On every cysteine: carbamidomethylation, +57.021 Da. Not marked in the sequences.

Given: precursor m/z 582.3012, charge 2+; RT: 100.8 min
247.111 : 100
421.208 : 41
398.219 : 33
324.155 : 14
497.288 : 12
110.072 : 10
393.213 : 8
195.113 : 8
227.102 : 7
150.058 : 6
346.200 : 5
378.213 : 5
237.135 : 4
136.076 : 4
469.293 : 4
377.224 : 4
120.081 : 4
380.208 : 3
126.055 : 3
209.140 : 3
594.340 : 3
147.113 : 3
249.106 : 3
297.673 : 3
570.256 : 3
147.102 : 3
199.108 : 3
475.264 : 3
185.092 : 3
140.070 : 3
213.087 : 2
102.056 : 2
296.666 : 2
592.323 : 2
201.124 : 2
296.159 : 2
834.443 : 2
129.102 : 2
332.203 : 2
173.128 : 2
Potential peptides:
- FIHVPPPEPM 99%
PTMs: none | Chemical formula: C56H82N12O13S | Monoisotopic mass: 1162.5845 Da | Error: +2.9 ppm | Backbone bonds with an ion: 6 of 9 | Source protein: Cytochrome b5 domain-containing protein 1 (CHLRE_09g403200v5, A0A2K3DCN8) | Location: 91-100 | Observed mass: 1162.588 Da | Specificity: one end was not made by the enzyme | Order not fixed by the main ion series: F1-H3, P7-E8
What each peak is:
150.058  y1
247.111  y2
570.256  y5
398.219  b3
497.288  b4
594.340  b5
297.673  b5²⁺
346.200  b6²⁺
380.208  b3-H2O
469.293  a4
195.113  int PP
199.108  int PE-CO
209.140  int HV-CO
227.102  int PE
237.135  int HV
324.155  int PPE
421.208  int PPPE
102.056  immonium E
110.072  immonium H
120.081  immonium F

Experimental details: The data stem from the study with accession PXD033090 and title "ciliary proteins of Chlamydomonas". This one is from Chlamydomonas reinhardtii. Experimental condition: strain: 21gr (CC-1690, mt+); genotype: wild type; material: cilia. Proteolysis: trypsin. Precursors were fragmented using HCD; instrument: Q Exactive HF.